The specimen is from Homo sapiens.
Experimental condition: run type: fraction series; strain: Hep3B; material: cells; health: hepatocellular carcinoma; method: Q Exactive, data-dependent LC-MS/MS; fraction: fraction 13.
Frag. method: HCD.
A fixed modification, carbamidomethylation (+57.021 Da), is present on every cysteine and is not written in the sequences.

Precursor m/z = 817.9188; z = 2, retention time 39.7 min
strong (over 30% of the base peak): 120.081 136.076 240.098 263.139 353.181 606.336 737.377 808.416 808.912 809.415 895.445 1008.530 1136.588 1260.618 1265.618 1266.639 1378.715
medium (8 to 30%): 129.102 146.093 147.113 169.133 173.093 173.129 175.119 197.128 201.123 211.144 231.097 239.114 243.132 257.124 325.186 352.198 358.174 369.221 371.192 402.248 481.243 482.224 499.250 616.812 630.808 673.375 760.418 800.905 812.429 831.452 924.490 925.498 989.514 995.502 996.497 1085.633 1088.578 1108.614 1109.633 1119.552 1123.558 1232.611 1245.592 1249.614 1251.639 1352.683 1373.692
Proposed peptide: QQLEQLSAMGFLNR
Confidence: confident, 99%
Could also be: n/a
PTMs: none | Theoretical neutral mass: 1633.8246 Da | Cleavages seen: 9 of 13 | Species: Homo sapiens | Precursor neutral mass: 1633.823 Da
Annotation: 120.081 -> imm(F), 173.129 -> internal LS-CO, 175.119 -> y1, 201.123 -> internal LS, 239.114 -> b2-H2O, 240.098 -> b2-NH3, 243.132 -> internal LE, 257.124 -> b2, 352.198 -> b3-H2O, 353.181 -> b3-NH3, 371.192 -> internal QLE, 402.248 -> y3, 481.243 -> b4-H2O, 482.224 -> b4-NH3, 499.250 -> b4, 606.336 -> y5, 737.377 -> y6, 808.416 -> y7, 808.912 -> precursor-H2O++, 809.415 -> precursor-H2O++ 13C, 895.445 -> y8, 1008.530 -> y9, 1119.552 -> y10-NH3, 1136.588 -> y10, 1378.715 -> y12